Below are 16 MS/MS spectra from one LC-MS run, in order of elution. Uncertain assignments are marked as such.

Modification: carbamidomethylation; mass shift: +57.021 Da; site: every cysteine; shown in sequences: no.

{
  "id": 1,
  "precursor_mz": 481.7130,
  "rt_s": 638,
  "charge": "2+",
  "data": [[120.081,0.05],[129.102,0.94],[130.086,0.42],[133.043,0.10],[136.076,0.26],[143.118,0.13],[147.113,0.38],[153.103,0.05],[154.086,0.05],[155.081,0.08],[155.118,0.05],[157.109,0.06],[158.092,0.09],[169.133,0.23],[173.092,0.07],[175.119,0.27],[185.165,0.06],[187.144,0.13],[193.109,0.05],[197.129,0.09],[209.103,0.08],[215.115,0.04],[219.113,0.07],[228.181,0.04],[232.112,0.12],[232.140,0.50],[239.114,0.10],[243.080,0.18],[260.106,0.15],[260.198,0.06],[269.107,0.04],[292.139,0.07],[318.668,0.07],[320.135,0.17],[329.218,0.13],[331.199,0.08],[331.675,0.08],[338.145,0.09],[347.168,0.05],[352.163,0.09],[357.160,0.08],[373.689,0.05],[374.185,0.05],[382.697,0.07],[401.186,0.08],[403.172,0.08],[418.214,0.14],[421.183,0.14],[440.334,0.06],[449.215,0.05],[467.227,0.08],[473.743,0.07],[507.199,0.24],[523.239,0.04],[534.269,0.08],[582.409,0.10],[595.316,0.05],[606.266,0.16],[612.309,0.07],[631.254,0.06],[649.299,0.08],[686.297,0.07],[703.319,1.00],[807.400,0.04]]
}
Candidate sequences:
1) VCPVCDGR	secure
Measured neutral mass: 961.411 Da
Annotation:
y6	703.319
y2	232.140
y1	175.119
y4	507.199
y5	606.266
b2	260.106
a2	232.112
immonium C(cam)	133.043
y1-NH3	158.092
y6++	352.163
b3	357.160
y6-NH3	686.297
y1-H2O	157.109
y3	347.168
y2-NH3	215.115

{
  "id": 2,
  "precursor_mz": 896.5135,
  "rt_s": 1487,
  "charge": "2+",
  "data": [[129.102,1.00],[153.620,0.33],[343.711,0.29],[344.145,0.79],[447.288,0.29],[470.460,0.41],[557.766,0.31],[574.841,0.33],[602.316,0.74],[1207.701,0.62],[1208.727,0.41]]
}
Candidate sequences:
1) VEDIKPKPALVPDKDK	uncertain
Measured neutral mass: 1791.012 Da
Annotation:
y1-H2O	129.102
b3	344.145
y5	602.316
y11	1207.701

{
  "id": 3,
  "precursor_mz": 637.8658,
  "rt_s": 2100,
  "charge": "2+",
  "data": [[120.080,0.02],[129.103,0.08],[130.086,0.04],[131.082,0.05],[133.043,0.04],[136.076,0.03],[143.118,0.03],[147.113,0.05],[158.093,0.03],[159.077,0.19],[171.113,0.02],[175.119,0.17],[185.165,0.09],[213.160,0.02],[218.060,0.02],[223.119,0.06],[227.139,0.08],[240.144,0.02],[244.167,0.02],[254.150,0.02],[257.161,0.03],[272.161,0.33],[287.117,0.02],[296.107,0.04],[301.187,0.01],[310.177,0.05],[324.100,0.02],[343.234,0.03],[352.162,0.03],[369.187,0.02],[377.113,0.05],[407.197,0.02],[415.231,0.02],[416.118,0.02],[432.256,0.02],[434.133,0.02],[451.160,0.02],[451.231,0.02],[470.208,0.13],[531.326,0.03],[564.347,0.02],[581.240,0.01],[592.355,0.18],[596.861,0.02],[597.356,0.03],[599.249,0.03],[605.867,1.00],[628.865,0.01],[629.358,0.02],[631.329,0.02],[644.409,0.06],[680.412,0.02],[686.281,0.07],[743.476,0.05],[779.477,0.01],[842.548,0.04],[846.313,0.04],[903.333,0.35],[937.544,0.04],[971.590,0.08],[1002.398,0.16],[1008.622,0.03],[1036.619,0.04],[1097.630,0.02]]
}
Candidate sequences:
1) M(ox)REVVIVSAVR	probable
Measured neutral mass: 1273.717 Da
Annotation:
precursor-CH4SO++	605.867
y1	175.119
y9	971.590
y6	644.409
y7	743.476
y8	842.548
b9-CH4SO	937.544
b10-CH4SO	1036.619
y2-NH3	257.161
y5	531.326
y1-NH3	158.093
y4	432.256
b2-CH4SO	240.144
y4-NH3	415.231
b5	631.329
b6-CH4SO	680.412
precursor-NH3++	629.358
b2-NH3	287.117
b3-CH4SO	369.187
y10++	564.347
b7-CH4SO	779.477
precursor-H2O++	628.865

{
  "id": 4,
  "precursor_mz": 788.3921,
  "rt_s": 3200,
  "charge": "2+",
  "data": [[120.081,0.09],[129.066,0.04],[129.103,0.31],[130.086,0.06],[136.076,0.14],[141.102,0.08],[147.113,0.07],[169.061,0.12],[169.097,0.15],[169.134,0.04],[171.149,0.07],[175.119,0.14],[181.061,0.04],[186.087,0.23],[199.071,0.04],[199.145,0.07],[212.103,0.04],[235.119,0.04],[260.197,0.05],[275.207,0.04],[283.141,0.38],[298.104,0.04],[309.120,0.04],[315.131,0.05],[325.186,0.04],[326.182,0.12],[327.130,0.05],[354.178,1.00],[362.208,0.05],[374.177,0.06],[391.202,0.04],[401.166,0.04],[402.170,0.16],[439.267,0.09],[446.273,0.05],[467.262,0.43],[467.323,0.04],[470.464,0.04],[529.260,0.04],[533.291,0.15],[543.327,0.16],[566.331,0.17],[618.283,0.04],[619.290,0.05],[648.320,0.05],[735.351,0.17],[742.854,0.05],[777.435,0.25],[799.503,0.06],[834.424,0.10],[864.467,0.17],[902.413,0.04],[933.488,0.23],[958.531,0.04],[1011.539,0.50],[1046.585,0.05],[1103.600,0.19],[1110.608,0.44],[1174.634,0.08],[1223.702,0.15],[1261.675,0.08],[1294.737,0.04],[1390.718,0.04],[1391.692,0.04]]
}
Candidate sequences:
1) GQESAGIVVSDGSELK	probable
Measured neutral mass: 1574.770 Da
Annotation:
y1-H2O	129.103
b2	186.087
y9	933.488
y11	1103.600
y7	735.351
b4	402.170
y5	533.291
b2-NH3	169.061
y8	834.424
y12	1174.634
y13	1261.675
y1	147.113
y1-NH3	130.086
y6	648.320
y2	260.197
y10	1046.585
b3	315.131
y14	1390.718
b3-NH3	298.104

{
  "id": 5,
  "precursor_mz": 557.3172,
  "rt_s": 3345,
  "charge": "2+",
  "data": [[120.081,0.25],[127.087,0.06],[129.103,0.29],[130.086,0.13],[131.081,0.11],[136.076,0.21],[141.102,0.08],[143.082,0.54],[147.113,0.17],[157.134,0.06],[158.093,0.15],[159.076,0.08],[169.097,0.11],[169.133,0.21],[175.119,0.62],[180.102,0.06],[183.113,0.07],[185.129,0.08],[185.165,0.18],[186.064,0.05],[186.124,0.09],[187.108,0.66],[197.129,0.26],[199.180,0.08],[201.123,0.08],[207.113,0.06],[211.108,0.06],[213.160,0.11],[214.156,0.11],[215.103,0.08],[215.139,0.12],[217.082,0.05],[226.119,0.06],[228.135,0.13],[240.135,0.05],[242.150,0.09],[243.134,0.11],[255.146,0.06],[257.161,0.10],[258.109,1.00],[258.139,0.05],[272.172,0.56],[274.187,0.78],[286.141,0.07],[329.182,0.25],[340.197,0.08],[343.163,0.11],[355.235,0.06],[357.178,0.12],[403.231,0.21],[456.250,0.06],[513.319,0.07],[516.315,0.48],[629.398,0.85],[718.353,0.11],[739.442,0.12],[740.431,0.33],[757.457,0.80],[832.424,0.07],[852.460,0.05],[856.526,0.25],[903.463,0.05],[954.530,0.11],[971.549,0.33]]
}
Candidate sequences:
1) AADVQLIEVR	secure
Measured neutral mass: 1112.620 Da
Annotation:
b3	258.109
y5	629.398
y6	757.457
y2	274.187
DV-CO internal	187.108
y1	175.119
b2	143.082
y4	516.315
y8	971.549
y6-NH3	740.431
a4	329.182
y7	856.526
y3	403.231
y1-NH3	158.093
VQ internal	228.135
IE-CO internal	215.139
y6-H2O	739.442
b4	357.178
IE internal	243.134
y8-NH3	954.530
DVQ internal	343.163
QL-CO internal	214.156
y2-NH3	257.161
QL internal	242.150
DV internal	215.103
ADV internal	286.141
QLI internal	355.235

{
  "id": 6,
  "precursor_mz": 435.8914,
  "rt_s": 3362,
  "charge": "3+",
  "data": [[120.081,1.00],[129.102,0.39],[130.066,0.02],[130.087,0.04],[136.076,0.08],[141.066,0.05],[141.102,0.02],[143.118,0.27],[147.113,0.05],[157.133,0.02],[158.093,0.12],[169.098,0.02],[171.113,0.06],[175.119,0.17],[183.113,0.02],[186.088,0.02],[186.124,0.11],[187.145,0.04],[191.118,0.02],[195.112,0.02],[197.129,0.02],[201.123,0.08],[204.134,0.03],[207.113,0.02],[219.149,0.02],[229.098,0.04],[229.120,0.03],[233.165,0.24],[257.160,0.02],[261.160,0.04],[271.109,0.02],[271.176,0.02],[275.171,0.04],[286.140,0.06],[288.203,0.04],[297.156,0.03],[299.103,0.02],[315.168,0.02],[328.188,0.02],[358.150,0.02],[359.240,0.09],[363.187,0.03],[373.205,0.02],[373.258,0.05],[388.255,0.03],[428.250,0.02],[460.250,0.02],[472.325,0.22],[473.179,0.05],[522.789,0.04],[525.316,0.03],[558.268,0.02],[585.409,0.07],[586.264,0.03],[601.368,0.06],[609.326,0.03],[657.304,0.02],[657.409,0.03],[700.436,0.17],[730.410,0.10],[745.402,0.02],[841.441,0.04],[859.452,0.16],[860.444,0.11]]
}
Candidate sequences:
1) NAFIDGYHIAGK	secure
Measured neutral mass: 1304.652 Da
Annotation:
immonium F	120.081
y1-H2O	129.102
a2	158.093
y2-H2O	186.124
immonium Y	136.076
IDG internal	286.140
y1	147.113
DGYH internal	473.179
y1-NH3	130.087
y3	275.171
y4	388.255
y2	204.134
y5	525.316
b2	186.088
GYH internal	358.150
y7	745.402
y3-H2O	257.160
y7++	373.205

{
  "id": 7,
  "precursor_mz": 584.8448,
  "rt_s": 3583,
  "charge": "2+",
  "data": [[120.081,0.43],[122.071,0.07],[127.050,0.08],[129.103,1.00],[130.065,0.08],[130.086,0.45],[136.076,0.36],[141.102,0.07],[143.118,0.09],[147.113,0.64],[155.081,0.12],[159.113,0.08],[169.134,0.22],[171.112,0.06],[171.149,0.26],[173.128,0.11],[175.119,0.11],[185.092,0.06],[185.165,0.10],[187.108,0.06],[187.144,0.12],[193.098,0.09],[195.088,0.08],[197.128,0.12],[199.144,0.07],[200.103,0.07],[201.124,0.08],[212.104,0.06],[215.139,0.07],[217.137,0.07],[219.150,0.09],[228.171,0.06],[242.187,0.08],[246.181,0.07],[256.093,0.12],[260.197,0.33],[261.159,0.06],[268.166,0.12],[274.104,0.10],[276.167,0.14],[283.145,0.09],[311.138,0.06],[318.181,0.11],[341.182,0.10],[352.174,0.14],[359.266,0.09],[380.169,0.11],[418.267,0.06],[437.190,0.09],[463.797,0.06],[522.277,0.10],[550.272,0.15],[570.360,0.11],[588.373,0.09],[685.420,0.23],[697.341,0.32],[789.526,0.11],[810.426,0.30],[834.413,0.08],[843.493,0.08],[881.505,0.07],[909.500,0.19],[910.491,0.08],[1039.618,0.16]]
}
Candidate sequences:
1) GGAGHGIFIVLK	secure
Measured neutral mass: 1167.675 Da
Annotation:
y1-H2O	129.103
y1	147.113
y1-NH3	130.086
immonium F	120.081
y2	260.197
b8	697.341
b9	810.426
b10	909.500
b7	550.272
a5	352.174
b5	380.169
y7	789.526
GIF internal	318.181
a7	522.277
b6	437.190
y3	359.266
y2-H2O	242.187
a10	881.505
y8++	463.797

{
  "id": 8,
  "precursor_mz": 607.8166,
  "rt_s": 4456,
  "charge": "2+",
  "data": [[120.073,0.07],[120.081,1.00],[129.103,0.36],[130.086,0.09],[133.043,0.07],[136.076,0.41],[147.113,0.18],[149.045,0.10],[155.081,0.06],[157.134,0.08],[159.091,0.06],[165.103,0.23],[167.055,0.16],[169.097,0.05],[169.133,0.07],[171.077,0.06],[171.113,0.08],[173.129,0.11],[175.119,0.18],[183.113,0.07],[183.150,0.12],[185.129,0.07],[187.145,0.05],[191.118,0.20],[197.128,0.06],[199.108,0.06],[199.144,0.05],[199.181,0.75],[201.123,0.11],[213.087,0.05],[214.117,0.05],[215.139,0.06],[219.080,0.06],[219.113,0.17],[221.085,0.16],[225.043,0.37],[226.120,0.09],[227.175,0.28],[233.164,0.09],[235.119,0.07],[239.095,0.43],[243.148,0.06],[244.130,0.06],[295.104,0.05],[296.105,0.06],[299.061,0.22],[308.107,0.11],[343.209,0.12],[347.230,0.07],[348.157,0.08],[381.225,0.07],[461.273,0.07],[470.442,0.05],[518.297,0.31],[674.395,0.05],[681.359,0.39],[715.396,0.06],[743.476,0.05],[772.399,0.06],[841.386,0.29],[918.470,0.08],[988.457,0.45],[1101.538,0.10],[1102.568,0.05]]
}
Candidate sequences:
1) ILFCYGGGSIK	secure
Measured neutral mass: 1213.619 Da
Annotation:
immonium F	120.081
a2	199.181
y9	988.457
immonium Y	136.076
y7	681.359
y1-H2O	129.103
y6	518.297
y8	841.386
b2	227.175
y1	147.113
FC internal	308.107
SI-CO internal	173.129
SI internal	201.123
y10	1101.538
y1-NH3	130.086
immonium C(cam)	133.043
y5	461.273
y3	347.230
SI-H2O internal	183.113

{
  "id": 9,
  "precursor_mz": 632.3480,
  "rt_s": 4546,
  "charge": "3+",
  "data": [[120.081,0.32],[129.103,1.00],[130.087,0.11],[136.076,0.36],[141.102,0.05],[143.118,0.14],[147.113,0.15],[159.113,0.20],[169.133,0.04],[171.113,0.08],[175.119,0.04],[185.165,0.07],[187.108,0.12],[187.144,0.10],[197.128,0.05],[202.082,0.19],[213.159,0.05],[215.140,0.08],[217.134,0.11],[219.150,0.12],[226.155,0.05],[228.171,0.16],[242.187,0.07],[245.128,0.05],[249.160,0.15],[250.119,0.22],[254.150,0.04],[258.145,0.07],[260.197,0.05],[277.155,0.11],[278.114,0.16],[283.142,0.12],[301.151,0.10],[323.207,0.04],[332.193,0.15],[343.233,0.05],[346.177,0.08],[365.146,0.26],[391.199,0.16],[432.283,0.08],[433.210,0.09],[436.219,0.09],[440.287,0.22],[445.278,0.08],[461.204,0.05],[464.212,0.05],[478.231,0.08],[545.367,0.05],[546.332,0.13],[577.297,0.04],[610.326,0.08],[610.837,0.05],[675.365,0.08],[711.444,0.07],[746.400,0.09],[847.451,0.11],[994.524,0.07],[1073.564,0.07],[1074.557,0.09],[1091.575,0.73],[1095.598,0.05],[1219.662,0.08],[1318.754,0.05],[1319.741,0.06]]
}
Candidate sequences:
1) VSNYIVKPFTAETLGQK	secure
Measured neutral mass: 1894.022 Da
Annotation:
y1-H2O	129.103
y10	1091.575
immonium Y	136.076
immonium F	120.081
SNY internal	365.146
NY-CO internal	250.119
a2	159.113
SN internal	202.082
NYI internal	391.199
NY internal	278.114
VK internal	228.171
YI-CO internal	249.160
y3	332.193
y1	147.113
LG-CO internal	143.118
y5	546.332
b3-H2O	283.142
b2	187.108
YI internal	277.155
PF-CO internal	217.134
y1-NH3	130.087
y8	847.451
TL-CO internal	187.144
b3	301.151
y7	746.400
a4	436.219
y10-NH3	1074.557
y11	1219.662
SNYI internal	478.231
PFT internal	346.177
TL internal	215.140
LG internal	171.113
y6	675.365
y4	445.278
y2-NH3	258.145
IV-CO internal	185.165
y9	994.524
y10-H2O	1073.564
b4	464.212
y12	1318.754
PF internal	245.128
IV internal	213.159
KP internal	226.155
TL-H2O internal	197.128
b11++	610.837
b5	577.297

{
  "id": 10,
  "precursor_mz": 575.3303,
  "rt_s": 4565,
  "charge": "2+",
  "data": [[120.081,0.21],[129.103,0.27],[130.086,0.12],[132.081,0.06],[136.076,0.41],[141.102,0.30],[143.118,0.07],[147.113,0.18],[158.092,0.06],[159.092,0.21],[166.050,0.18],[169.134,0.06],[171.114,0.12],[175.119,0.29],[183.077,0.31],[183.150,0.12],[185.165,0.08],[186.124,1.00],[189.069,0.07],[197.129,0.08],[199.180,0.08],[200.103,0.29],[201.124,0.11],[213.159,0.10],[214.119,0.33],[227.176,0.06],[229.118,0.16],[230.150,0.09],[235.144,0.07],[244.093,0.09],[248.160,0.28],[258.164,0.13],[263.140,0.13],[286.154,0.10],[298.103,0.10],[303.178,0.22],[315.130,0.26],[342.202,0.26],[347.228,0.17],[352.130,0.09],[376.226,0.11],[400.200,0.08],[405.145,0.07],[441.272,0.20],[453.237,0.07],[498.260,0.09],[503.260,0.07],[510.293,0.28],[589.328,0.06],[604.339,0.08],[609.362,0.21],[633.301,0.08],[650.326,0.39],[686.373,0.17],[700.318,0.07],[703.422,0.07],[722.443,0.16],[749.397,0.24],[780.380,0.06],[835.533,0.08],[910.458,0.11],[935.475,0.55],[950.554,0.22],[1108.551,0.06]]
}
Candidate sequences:
1) AQDLLVYVTK	secure
Measured neutral mass: 1148.646 Da
Annotation:
immonium Y	136.076
b2-NH3	183.077
b2	200.103
y4	510.293
y2	248.160
y1-H2O	129.103
DLL internal	342.202
b3	315.130
y8	950.554
y5	609.362
DLLV internal	441.272
y1	147.113
y3	347.228
y6	722.443
y1-NH3	130.086
LVY internal	376.226
b3-NH3	298.103
y2-H2O	230.150
y7	835.533

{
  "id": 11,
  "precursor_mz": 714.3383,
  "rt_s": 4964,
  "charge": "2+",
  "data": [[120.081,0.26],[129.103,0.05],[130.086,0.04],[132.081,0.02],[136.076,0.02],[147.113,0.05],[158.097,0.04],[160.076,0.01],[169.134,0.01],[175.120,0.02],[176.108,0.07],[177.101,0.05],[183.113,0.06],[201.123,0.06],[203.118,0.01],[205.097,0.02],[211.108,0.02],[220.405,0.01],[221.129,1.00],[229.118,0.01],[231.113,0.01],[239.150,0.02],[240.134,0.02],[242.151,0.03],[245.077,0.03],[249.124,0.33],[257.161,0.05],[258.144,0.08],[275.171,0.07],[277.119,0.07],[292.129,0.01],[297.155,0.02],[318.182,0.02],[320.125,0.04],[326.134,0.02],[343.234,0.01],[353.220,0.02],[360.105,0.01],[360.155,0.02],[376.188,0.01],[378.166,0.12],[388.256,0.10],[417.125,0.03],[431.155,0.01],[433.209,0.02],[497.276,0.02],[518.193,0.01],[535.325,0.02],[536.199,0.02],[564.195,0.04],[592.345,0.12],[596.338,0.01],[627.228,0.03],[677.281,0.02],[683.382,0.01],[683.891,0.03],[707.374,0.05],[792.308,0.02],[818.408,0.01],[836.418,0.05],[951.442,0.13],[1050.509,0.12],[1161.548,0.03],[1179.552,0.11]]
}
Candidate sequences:
1) TFEVDEDGFLQK	secure
Measured neutral mass: 1426.662 Da
Annotation:
a2	221.129
b2	249.124
immonium F	120.081
y8	951.442
y5	592.345
b3	378.166
y9	1050.509
y10	1179.552
y3	388.256
y2-NH3	258.144
y2	275.171
FE internal	277.119
EV-CO internal	201.123
GF-CO internal	177.101
y1-H2O	129.103
y2-H2O	257.161
y6	707.374
y7	836.418
y1	147.113
DGF internal	320.125
y1-NH3	130.086
LQ internal	242.151
y10-H2O	1161.548
DEDG internal	417.125
DE internal	245.077
EV-H2O internal	211.108
GFL internal	318.182
DGFL internal	433.209
b3-H2O	360.155
y4	535.325
GF internal	205.097
y7-H2O	818.408
b2-H2O	231.113
FEV internal	376.188
DED internal	360.105
EV internal	229.118

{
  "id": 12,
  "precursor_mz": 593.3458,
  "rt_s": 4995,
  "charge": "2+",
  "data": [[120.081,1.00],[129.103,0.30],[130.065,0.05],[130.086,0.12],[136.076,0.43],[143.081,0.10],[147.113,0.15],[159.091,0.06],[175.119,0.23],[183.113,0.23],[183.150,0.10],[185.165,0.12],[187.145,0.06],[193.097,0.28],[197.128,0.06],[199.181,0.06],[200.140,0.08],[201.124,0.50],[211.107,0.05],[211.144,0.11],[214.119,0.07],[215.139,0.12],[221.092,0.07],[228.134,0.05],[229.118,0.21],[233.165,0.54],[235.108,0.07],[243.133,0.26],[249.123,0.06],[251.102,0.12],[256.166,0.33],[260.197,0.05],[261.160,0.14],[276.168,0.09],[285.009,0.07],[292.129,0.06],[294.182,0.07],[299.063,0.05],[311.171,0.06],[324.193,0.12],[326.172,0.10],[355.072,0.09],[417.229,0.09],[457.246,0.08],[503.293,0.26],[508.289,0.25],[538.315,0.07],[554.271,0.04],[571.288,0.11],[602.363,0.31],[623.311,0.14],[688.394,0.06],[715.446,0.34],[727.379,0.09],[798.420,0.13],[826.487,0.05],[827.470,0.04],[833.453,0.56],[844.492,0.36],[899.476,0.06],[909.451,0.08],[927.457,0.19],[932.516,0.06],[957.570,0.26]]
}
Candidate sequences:
1) EVLELVNITR	secure
Measured neutral mass: 1184.677 Da
Annotation:
a2	201.124
y7	844.492
y6	715.446
y5	602.363
y8	957.570
y4	503.293
y1	175.119
b2	229.118
b3-H2O	324.193
y2	276.168
y7-H2O	826.487
b2-H2O	211.107
y7-NH3	827.470

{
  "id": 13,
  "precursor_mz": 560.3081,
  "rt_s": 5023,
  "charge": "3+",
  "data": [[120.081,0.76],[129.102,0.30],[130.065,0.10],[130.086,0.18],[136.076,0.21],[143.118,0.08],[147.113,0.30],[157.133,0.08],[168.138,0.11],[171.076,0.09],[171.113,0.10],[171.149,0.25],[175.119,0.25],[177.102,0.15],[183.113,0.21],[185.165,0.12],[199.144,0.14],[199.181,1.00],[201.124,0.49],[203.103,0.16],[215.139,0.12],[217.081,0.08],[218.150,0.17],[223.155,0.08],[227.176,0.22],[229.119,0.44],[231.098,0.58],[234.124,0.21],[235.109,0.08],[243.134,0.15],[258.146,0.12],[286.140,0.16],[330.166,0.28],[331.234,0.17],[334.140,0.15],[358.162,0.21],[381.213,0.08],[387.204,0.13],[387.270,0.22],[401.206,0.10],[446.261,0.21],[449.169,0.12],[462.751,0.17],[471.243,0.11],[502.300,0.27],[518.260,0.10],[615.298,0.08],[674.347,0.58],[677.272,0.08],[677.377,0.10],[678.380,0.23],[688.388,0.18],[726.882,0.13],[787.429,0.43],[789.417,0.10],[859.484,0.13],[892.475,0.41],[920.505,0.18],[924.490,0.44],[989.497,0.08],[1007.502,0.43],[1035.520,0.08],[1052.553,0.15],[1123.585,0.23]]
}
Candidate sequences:
1) IITEVAQHLGDDIVR	secure
Measured neutral mass: 1677.902 Da
Annotation:
a2	199.181
y6	674.347
y8	924.490
y7	787.429
b8	892.475
TEV internal	330.166
y4	502.300
y1	175.119
y10	1123.585
y3	387.270
b2	227.176
y8++	462.751
LGD internal	286.140
y9	1052.553
y13++	726.882
TEVA internal	401.206
y9-NH3++	518.260
y9-NH3	1035.520

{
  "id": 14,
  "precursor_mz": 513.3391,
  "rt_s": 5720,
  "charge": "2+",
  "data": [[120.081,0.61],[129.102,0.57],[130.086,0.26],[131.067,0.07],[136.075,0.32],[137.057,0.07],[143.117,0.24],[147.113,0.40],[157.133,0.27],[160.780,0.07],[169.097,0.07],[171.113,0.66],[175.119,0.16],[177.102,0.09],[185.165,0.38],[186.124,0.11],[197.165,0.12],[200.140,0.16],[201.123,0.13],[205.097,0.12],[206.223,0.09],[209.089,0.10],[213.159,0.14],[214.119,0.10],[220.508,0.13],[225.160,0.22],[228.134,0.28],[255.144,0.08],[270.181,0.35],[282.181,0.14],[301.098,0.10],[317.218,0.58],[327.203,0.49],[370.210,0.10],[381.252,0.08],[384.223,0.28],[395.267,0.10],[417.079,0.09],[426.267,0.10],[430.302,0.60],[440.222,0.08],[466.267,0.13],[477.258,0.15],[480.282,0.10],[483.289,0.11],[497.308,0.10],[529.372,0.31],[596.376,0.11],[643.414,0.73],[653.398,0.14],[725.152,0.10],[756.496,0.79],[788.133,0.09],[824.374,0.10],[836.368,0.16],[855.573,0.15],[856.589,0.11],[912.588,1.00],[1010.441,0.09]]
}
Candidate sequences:
1) IGVINVLGLK	secure
Measured neutral mass: 1024.664 Da
Annotation:
y9	912.588
y7	756.496
y6	643.414
b2	171.113
y4	430.302
y3	317.218
y1-H2O	129.102
VIN internal	327.203
y1	147.113
VI-CO internal	185.165
b3	270.181
y5	529.372
IN internal	228.134
GVIN internal	384.223
y1-NH3	130.086
a2	143.117
IN-CO internal	200.140
y8	855.573
VI internal	213.159
b6	596.376
NV-CO internal	186.124
b5	497.308
NV internal	214.119
b5-NH3	480.282

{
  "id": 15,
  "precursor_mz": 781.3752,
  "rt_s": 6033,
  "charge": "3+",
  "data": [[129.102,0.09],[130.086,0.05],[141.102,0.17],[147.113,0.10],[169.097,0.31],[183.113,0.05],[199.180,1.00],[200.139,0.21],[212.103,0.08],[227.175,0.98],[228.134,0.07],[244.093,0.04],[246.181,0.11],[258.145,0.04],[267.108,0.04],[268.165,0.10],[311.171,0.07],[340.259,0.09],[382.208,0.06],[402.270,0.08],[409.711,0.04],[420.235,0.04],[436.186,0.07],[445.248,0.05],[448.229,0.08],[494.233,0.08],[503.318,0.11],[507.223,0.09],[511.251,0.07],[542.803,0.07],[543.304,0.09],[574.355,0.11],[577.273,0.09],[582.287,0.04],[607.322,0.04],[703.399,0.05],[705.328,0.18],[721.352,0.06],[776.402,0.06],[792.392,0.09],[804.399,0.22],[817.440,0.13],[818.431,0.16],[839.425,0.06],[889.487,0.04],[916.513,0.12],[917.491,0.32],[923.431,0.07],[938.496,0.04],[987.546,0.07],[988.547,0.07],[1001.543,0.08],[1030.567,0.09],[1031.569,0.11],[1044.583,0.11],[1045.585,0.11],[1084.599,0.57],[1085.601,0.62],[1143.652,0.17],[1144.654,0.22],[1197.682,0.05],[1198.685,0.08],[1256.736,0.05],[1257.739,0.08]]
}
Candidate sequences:
1) NLMM(ox)TRPAFGGNLMATIACEK	uncertain
2) NLM(ox)MTRPAFGGNLMATIACEK	outside chance
Measured neutral mass: 2341.104 Da
Annotation, taking the likeliest candidate:
a2	200.139
y1	147.113
y1-H2O	129.102
y4	507.223
y7	792.392
y8	923.431
y3	436.186
b2	228.134
y6	721.352
y1-NH3	130.086
y2-H2O	258.145
Another precursor seems to contribute: LLLPNVHEQVIPAVNEATGVVK, charge 3, m/z 780.78; its peaks: b2 227.175, y2 246.181, b3 340.259, y4 402.270, y5 503.318, y6 574.355, y7 703.399, y8 817.440, y9 916.513, y10 987.546, b9 1044.583, y11 1084.599, b10 1143.652, y12 1197.682, b11 1256.736

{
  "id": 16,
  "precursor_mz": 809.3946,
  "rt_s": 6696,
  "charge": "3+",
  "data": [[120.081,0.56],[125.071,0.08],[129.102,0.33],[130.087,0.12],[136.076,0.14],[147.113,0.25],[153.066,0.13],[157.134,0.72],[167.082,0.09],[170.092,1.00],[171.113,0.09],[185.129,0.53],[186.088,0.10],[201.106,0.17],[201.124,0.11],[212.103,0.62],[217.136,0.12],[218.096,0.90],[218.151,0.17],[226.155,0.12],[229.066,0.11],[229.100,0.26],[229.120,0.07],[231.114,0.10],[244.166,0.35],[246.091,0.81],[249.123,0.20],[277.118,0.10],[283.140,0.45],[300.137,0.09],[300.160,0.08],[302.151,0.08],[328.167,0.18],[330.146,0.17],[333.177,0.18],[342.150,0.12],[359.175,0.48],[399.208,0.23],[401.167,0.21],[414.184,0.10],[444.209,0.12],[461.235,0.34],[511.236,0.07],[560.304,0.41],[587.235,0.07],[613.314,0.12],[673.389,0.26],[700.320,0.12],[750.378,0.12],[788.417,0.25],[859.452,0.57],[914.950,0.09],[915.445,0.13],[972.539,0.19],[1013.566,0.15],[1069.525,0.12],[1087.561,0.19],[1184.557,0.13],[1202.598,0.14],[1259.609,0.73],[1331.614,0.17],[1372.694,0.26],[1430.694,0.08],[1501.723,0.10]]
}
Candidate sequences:
1) AIMPNAPMVAVFDTAFHHTMPK	probable
Measured neutral mass: 2425.162 Da
Annotation:
a2	157.134
immonium F	120.081
b2	185.129
PNA internal	283.140
y2	244.166
y1-H2O	129.102
y1	147.113
APMV internal	399.208
PMV internal	328.167
TMP internal	330.146
y11	1331.614
y16++ 13C	915.445
y10	1184.557
y5	613.314
y1-NH3	130.087
y9	1069.525
y6	750.378
y2-H2O	226.155
y13	1501.723
MPNA internal	414.184
y16++	914.950
APM internal	300.137
MVA internal	302.151
y12	1430.694
PNAPM internal	511.236

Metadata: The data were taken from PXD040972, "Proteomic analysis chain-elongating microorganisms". Sample conditions: organism: Clostridium kluyveri-dominated enrichment culture; material: cell pellet; medium: mineral medium. Peptides were generated by digestion with trypsin. The measurements used Q Exactive as the mass spectrometer and HCD for fragmentation.